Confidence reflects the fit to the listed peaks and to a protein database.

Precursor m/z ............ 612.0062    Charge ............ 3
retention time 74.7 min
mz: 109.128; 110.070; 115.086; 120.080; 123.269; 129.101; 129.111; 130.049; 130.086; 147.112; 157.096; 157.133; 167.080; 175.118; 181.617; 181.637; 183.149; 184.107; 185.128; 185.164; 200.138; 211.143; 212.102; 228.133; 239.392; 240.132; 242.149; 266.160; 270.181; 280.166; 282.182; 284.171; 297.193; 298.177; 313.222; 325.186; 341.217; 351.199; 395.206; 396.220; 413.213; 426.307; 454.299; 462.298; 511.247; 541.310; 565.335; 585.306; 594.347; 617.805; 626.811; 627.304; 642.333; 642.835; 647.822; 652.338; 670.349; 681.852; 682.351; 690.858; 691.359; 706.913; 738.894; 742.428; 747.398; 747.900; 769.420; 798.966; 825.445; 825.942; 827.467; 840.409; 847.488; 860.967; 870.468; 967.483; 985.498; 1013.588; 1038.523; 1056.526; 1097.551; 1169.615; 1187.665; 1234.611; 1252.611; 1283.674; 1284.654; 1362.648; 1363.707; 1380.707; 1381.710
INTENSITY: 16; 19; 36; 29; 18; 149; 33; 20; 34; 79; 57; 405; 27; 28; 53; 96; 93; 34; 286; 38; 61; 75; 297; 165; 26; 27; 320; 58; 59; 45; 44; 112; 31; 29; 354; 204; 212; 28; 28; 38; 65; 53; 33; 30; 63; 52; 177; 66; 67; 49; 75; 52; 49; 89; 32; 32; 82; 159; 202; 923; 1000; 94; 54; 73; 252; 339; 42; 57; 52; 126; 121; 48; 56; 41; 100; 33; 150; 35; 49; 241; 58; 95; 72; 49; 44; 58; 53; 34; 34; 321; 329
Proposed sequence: LAGVIPNLADTVEKEHK (high, 99%)
PTMs: none
Calculated monoisotopic mass: 1832.9996 Da
Matched intensity: 78%
Bonds covered: 16 of 16
Ions assigned:
147.112,y1
284.171,y2
413.213,y3
541.310,y4
670.349,y5
769.420,y6
870.468,y7
985.498,y8
1056.526,y9
1169.615,y10
585.306,y10(2+)
642.333,y11(2+)
1380.707,y12
690.858,y12(2+)
747.398,y13(2+)
825.445,y15(2+)
860.967,y16(2+)
185.128,b2
242.149,b3
341.217,b4
454.299,b5
129.101,y1-H2O
130.086,y1-NH3
266.160,y2-H2O
395.206,y3-H2O
652.338,y5-H2O
967.483,y8-H2O
1038.523,y9-H2O
681.852,y12-H2O(2+)
682.351,y12-NH3(2+)
738.894,y13-NH3(2+)
157.133,a2
313.222,a4
426.307,a5
157.096,int. GV
183.149,int. IP-CO
184.107,int. PN-CO
200.138,int. NL-CO
211.143,int. IP
212.102,int. PN
228.133,int. NL
270.181,int. GVI
325.186,int. IPN
396.220,int. PNLA
511.247,int. PNLAD
110.070,immonium H
691.359,y12(2+)+i
747.900,y13(2+)+i
1381.710,y12+i

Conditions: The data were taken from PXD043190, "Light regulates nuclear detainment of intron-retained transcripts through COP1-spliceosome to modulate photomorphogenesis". Biological source: Arabidopsis thaliana. Recorded for this sample: genotype: DCS2 overexpression (YFP tag); treatment: immunoprecipitation bait DCS2 (YFP tag). The peptides come from proteins digested with trypsin. Mass spectrometer: Orbitrap Fusion. Fragmentation method: HCD.